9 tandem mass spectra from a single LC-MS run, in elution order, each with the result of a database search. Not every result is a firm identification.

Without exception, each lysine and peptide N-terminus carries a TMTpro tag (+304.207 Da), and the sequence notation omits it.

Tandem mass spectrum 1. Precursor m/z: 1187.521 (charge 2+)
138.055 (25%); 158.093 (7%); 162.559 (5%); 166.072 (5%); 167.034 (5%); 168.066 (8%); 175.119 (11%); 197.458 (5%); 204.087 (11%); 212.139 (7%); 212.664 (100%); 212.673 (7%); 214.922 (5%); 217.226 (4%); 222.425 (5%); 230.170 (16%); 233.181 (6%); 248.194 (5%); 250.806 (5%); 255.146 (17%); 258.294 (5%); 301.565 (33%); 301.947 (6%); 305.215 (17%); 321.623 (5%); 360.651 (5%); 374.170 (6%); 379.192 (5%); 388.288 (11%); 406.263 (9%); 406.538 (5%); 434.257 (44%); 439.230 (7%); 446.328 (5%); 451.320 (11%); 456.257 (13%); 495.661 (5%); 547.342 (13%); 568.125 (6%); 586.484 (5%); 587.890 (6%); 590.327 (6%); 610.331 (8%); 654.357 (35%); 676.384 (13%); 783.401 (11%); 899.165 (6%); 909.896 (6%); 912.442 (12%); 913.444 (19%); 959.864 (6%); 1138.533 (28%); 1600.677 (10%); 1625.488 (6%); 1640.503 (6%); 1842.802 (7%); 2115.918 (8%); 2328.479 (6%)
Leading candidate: ELES(ph)GTEESDEEPTPSPR isolated at M+1
Match probability: 0.45
Alternatives: ELESGT(ph)EESDEEPTPSPR isolated at M+1 (0.25); ELESGTEES(ph)DEEPTPSPR isolated at M+1 (0.15)
Assigned peaks for the leading candidate: {"158.093": "y1-NH3", "175.119": "y1", "255.146": "y2-NH3", "305.215": "intact tag", "406.263": "a1", "434.257": "b1", "439.230": "y4-NH3", "456.257": "y4", "547.342": "b2", "654.357": "y6", "676.384": "b3", "783.401": "y7", "912.442": "y8", "913.444": "y8 iso1"}

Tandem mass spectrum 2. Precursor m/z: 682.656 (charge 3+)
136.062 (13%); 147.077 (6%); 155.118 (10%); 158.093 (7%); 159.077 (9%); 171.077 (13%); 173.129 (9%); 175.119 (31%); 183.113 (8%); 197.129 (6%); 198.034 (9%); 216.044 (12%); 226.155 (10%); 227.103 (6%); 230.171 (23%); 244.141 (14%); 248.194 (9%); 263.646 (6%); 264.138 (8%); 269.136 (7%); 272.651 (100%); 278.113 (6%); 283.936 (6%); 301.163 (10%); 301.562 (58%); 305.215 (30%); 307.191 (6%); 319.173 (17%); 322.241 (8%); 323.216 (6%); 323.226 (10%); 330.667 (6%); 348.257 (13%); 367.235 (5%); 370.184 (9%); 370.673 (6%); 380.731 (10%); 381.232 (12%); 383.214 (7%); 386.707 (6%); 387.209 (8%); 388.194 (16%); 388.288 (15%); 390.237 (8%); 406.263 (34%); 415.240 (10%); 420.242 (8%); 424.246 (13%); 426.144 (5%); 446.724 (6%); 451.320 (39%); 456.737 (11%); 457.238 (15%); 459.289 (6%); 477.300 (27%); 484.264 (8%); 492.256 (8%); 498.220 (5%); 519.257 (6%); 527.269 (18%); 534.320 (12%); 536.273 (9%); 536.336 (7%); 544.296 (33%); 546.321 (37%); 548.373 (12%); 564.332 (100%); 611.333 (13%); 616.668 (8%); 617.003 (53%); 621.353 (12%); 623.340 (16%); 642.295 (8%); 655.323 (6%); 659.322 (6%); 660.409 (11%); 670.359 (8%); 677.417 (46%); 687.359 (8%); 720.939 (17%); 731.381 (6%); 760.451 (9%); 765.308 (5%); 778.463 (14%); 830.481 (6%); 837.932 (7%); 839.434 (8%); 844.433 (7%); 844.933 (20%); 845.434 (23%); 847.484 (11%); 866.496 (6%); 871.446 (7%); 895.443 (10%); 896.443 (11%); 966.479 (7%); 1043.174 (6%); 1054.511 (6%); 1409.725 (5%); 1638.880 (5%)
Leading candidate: TASLTS(ph)AASIDGSRS(ph)R isolated at M+2
Match probability: 0.55
Alternatives: TASLTSAAS(ph)IDGSRS(ph)R isolated at M+2 (0.25); TASLTS(ph)AASIDGS(ph)RSR isolated at M+2 (0.10)
Protein's organism: Mus musculus
Assigned peaks for the leading candidate: {"158.093": "y1-NH3", "175.119": "y1", "244.141": "y2-H3PO4", "272.651": "y5-H3PO4++", "301.163": "int. GSR", "305.215": "intact tag", "386.707": "y7-H3PO4++", "387.209": "y7-H3PO4++ iso1", "406.263": "b1", "459.289": "b2-H2O", "477.300": "b2", "498.220": "y3", "536.336": "a3", "544.296": "y5-H3PO4", "546.321": "b3-H2O", "564.332": "b3", "659.322": "y6-H3PO4", "677.417": "b4", "760.451": "b5-H2O", "778.463": "b5", "847.484": "b6-H3PO4"}

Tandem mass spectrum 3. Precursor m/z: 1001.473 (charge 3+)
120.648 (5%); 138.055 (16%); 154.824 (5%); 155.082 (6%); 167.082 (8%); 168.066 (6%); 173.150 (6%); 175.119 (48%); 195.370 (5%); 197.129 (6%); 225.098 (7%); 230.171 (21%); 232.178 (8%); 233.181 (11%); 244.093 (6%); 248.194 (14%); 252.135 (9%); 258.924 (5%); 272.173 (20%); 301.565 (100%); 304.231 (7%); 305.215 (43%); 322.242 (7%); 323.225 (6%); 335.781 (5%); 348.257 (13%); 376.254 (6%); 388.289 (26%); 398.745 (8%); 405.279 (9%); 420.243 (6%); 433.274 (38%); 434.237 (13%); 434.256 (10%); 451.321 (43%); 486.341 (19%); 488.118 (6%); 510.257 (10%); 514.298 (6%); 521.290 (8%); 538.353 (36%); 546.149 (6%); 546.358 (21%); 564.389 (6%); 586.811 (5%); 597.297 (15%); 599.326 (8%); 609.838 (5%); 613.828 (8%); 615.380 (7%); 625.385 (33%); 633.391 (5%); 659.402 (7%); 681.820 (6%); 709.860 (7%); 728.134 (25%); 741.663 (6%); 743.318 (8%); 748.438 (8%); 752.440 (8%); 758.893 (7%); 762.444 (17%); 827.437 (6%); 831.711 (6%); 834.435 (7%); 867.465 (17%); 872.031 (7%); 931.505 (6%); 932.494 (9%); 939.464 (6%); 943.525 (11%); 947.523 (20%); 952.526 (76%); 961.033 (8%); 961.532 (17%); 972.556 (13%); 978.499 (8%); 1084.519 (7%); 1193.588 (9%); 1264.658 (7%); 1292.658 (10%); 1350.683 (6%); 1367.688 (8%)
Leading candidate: QLS(ph)HDQESVGPPS(ph)LDGQHSSK isolated at M+1
Match probability: 0.70
Alternatives: QLS(ph)HDQES(ph)VGPPSLDGQHSSK isolated at M+1 (0.25)
Protein's organism: Mus musculus
Assigned peaks for the leading candidate: {"252.135": "int. GPP", "305.215": "intact tag", "405.279": "a1", "433.274": "b1", "434.237": "b5-H3PO4++", "451.321": "y1", "538.353": "y2", "546.358": "b2", "615.380": "b3-H3PO4", "625.385": "y3", "752.440": "b4-H3PO4", "762.444": "y4", "867.465": "b5-H3PO4", "947.523": "y6", "1367.688": "b10-H3PO4"}

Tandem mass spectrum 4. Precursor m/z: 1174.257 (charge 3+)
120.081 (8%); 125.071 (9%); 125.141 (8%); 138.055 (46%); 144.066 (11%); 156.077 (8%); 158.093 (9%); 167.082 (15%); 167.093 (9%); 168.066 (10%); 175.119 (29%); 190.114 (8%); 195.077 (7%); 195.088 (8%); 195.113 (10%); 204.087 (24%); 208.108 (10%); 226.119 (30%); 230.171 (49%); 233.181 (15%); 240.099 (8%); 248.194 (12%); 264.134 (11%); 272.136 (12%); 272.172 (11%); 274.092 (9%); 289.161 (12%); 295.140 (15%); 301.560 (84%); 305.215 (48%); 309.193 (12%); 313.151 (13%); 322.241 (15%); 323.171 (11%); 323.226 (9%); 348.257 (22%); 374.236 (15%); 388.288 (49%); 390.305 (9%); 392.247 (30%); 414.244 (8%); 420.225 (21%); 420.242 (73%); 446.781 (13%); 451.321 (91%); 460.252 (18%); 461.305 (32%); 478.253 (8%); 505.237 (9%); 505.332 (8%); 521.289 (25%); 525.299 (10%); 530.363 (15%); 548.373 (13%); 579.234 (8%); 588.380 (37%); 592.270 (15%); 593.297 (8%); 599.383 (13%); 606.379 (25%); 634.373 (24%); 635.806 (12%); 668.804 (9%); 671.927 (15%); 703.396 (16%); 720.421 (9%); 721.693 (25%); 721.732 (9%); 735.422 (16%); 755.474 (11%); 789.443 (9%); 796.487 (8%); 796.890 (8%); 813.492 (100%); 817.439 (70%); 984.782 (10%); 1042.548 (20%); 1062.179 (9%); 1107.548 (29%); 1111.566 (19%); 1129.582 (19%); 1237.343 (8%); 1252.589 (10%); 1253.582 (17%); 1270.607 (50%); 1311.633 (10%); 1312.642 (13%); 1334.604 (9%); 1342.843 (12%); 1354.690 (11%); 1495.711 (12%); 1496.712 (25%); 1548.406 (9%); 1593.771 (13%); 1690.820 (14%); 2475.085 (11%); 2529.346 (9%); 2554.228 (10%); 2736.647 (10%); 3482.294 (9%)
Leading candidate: DTLS(ph)NPQSPQPSPYNS(ph)PKPQHK isolated at M+1
Match probability: 0.40
Alternatives: DTLS(ph)NPQSPQPS(ph)PYNSPKPQHK isolated at M+1 (0.35); DTLS(ph)NPQSPQPSPY(ph)NSPKPQHK isolated at M+1 (0.15)
Protein's organism: Mus musculus
Assigned peaks for the leading candidate: {"295.140": "int. PQS-H2O", "305.215": "intact tag", "313.151": "int. PQS", "323.171": "int. PQP", "392.247": "a1", "420.242": "b1", "451.321": "y1", "521.289": "b2", "588.380": "y2", "606.379": "a3", "634.373": "b3", "671.927": "y6++", "703.396": "b4-H3PO4", "755.474": "int. PKPQ", "813.492": "y4", "817.439": "b5-H3PO4", "1042.548": "b7-H3PO4", "1129.582": "b8-H3PO4", "1342.843": "y6", "1354.690": "b10-H3PO4"}

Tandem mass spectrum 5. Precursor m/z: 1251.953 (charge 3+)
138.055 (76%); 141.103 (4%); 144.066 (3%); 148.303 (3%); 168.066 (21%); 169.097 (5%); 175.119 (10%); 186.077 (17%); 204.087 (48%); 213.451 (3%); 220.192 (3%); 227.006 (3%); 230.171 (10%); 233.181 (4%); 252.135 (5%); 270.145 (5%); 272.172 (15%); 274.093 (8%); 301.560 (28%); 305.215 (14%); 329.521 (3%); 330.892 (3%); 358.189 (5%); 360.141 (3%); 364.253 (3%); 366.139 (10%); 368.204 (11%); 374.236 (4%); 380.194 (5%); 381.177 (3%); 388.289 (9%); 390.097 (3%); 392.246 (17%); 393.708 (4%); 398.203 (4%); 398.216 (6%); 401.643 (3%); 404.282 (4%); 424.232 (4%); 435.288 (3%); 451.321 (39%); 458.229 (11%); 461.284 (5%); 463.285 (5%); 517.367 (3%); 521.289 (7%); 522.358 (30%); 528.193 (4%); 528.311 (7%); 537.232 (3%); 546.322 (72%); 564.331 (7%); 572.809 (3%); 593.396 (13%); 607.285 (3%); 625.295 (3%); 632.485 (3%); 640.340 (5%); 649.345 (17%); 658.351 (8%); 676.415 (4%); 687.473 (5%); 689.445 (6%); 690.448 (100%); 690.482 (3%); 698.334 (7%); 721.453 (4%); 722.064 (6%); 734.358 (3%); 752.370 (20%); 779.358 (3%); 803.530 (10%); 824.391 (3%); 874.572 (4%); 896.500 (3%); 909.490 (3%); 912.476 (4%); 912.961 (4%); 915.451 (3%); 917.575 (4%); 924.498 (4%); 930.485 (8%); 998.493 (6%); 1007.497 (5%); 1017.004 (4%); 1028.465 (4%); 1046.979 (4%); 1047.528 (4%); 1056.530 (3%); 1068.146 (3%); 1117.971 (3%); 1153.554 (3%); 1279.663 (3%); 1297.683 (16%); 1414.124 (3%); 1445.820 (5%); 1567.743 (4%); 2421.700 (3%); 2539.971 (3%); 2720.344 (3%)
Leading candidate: SAT(ph)PATDGRAT(ph)PATEESTVPATQSSALPAAK isolated at M+1
Match probability: 0.15
Alternatives: SAT(ph)PATDGRATPATEES(ph)TVPATQSSALPAAK isolated at M+1 (0.15); SATPAT(ph)DGRAT(ph)PATEESTVPATQSSALPAAK isolated at M+1 (0.10); SATPAT(ph)DGRATPATEES(ph)TVPATQSSALPAAK isolated at M+1 (0.10)
Assigned peaks for the leading candidate: {"252.135": "int. PAT-H2O", "270.145": "int. PAT", "305.215": "intact tag", "360.141": "int. TEE", "364.253": "a1", "392.246": "b1", "398.203": "int. PATQ", "435.288": "a2", "451.321": "y1", "463.285": "b2", "522.358": "y2", "546.322": "b3-H3PO4", "593.396": "y3", "690.448": "y4", "698.334": "b11-H3PO4++", "803.530": "y5", "874.572": "y6", "930.485": "b7-H3PO4", "1028.465": "b7", "1445.820": "y12"}

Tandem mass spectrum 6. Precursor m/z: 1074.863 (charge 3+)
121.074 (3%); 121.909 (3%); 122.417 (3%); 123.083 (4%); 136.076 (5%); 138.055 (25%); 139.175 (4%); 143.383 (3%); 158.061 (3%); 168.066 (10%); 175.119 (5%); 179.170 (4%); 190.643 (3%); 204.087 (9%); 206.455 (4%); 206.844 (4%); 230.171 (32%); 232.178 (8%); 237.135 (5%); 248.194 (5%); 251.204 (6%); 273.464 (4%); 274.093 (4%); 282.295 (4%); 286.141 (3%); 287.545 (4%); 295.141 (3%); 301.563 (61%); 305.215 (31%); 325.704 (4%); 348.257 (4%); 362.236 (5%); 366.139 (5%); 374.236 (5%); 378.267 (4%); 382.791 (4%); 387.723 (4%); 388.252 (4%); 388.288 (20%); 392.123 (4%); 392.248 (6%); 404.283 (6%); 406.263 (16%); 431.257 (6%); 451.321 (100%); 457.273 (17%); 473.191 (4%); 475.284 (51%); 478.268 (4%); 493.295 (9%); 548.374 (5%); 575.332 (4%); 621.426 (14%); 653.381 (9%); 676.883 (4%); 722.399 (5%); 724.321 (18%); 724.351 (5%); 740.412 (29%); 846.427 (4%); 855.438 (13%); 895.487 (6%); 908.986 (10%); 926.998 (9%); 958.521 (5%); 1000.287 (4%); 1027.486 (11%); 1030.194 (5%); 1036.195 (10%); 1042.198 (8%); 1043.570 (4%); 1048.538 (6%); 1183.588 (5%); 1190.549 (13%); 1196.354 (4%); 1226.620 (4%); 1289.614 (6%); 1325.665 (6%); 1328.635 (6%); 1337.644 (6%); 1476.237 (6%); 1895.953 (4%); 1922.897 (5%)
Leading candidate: TSPT(ph)SGEGTRPGGIIHVYGDDSSDK isolated at M+1
Match probability: 0.35
Alternatives: TSPTS(ph)GEGTRPGGIIHVYGDDSSDK isolated at M+1 (0.30); TS(ph)PTSGEGTRPGGIIHVYGDDSSDK isolated at M+1 (0.15); TSPTSGEGT(ph)RPGGIIHVYGDDSSDK isolated at M+1 (0.05)
Assigned peaks for the leading candidate: {"136.076": "immonium Y", "305.215": "intact tag", "378.267": "a1", "406.263": "b1", "451.321": "y1", "475.284": "b2-H2O", "493.295": "b2", "575.332": "int. PGGIIH", "653.381": "y3", "722.399": "y4-H2O", "740.412": "y4", "846.427": "y13-H2O++", "855.438": "y5", "1027.486": "y7", "1190.549": "y8", "1289.614": "y9"}

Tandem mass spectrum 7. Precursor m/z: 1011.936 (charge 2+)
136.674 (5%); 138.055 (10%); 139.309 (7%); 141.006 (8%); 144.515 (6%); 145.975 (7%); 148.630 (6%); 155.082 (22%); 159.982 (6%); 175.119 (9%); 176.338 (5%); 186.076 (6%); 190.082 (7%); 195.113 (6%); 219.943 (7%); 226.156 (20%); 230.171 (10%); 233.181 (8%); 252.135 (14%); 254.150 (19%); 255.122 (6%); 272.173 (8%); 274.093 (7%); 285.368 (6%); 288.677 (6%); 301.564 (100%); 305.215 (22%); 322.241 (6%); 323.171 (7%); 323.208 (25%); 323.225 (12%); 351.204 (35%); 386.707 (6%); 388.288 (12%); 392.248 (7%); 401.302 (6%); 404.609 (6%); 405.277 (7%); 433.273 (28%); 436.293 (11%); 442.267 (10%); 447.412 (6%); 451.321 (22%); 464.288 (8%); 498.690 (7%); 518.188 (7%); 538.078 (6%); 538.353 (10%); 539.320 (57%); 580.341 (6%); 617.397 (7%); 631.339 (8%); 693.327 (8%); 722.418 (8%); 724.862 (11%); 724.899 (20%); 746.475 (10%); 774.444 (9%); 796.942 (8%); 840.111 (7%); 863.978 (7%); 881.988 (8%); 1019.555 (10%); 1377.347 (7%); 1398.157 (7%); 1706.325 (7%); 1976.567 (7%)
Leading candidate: QFS(ph)TSS(ph)DHEPPGVLG isolated at M+1
Match probability: 0.10
Alternatives: QFSTS(ph)S(ph)DHEPPGVLG isolated at M+1 (0.10); QFST(ph)SS(ph)DHEPPGVLG isolated at M+1 (0.05); QFS(ph)T(ph)SSDHEPPGVLG isolated at M+1 (0.05)
Assigned peaks for the leading candidate: {"305.215": "intact tag", "405.277": "a1", "433.273": "b1", "442.267": "y5", "539.320": "y6", "580.341": "b2"}

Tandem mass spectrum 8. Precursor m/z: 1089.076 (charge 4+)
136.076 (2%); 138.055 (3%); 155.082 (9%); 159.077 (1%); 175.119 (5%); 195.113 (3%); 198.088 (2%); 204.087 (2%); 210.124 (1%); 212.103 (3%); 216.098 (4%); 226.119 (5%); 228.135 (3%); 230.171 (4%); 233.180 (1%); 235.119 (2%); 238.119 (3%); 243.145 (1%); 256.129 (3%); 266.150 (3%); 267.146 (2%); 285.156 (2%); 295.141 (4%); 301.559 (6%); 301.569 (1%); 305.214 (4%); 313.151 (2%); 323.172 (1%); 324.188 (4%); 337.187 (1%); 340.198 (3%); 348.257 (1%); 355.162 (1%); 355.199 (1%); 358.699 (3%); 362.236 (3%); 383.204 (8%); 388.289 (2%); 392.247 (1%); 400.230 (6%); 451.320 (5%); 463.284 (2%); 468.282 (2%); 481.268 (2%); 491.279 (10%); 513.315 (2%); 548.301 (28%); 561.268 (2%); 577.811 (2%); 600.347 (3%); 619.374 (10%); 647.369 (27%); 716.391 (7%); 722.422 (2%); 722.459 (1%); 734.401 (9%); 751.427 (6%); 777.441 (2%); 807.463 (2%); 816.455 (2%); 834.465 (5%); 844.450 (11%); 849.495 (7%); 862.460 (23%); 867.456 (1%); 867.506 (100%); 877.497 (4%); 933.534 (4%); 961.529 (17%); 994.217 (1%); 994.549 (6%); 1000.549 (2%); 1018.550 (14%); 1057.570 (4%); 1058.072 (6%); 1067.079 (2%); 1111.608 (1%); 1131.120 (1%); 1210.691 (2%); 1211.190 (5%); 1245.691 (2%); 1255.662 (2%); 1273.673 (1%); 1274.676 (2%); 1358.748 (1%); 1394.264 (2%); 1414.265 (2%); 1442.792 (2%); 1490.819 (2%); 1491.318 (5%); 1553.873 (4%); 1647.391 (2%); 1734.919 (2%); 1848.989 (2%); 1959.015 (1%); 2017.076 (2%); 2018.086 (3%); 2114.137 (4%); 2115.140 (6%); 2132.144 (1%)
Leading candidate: GEGVSQVGPGTPPAPES(ph)PRKPISGVQGNDPGISLPQR isolated at M+2
Match probability: 0.70
Alternatives: GEGVSQVGPGTPPAPES(ph)PRKPISGVQGN(deam)DPGISLPQR isolated at M+1 (0.10)
Protein's organism: Mus musculus
Assigned peaks for the leading candidate: {"155.082": "int. GP", "159.077": "int. GT", "175.119": "y1", "195.113": "int. PP", "198.088": "int. SQ-H2O", "212.103": "int. GPG", "216.098": "int. SQ", "226.119": "int. PQ", "228.135": "int. QV", "238.119": "int. PGT-H2O", "256.129": "int. PGT", "266.150": "int. PPA", "285.156": "int. QVG", "305.214": "intact tag", "313.151": "int. GPGT", "355.199": "int. PISG", "362.236": "b1", "383.204": "y3-NH3", "400.230": "y3", "463.284": "a2", "468.282": "int. PGISL", "491.279": "b2", "513.315": "y4", "548.301": "b3", "600.347": "y5", "619.374": "a4", "647.369": "b4", "716.391": "b5-H2O", "734.401": "b5", "807.463": "y20+++", "834.465": "a6", "844.450": "b6-H2O", "849.495": "y8-H2O", "862.460": "b6", "867.506": "y8", "933.534": "a7", "961.529": "b7", "1000.549": "b8-H2O", "1018.550": "b8", "1210.691": "y20++", "1211.190": "y20++ iso1", "1255.662": "b11-H2O", "1273.673": "b11", "1274.676": "b11 iso1", "1414.265": "b22++", "1490.819": "y26-H3PO4++", "1491.318": "y26-H3PO4++ iso1", "1734.919": "y17"}

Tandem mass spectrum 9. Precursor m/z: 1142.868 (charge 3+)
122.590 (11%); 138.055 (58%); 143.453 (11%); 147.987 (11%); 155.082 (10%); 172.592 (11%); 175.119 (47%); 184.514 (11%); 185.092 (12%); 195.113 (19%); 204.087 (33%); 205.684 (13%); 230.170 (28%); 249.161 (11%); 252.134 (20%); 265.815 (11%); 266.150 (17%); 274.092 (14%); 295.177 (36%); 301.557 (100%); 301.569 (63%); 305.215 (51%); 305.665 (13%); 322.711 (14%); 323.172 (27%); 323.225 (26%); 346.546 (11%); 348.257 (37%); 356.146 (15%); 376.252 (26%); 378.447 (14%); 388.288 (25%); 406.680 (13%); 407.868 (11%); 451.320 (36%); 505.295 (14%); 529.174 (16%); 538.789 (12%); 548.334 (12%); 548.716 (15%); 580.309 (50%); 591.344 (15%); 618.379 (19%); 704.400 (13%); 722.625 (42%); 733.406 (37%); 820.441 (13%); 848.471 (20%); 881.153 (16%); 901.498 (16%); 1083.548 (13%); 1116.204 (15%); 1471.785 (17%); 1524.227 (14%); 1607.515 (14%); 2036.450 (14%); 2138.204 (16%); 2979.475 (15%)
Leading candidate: AEIDSHS(ph)FGEKNSTLS(ph)EEDYIER isolated at M+2
Match probability: 0.25
Alternatives: AEIDSHS(ph)FGEKNS(ph)TLSEEDYIER isolated at M+2 (0.25); AEIDSHS(ph)FGEKNST(ph)LSEEDYIER isolated at M+2 (0.15)
Assigned peaks for the leading candidate: {"175.119": "y1", "305.215": "intact tag", "348.257": "a1", "376.252": "b1", "505.295": "b2", "580.309": "y4", "618.379": "b3", "733.406": "b4", "820.441": "b5"}

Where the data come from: Organism(s): Mus musculus. Recorded for this sample: material: brain. Protease: trypsin. Fragmentation was carried out by HCD, with Q Exactive HF as the instrument.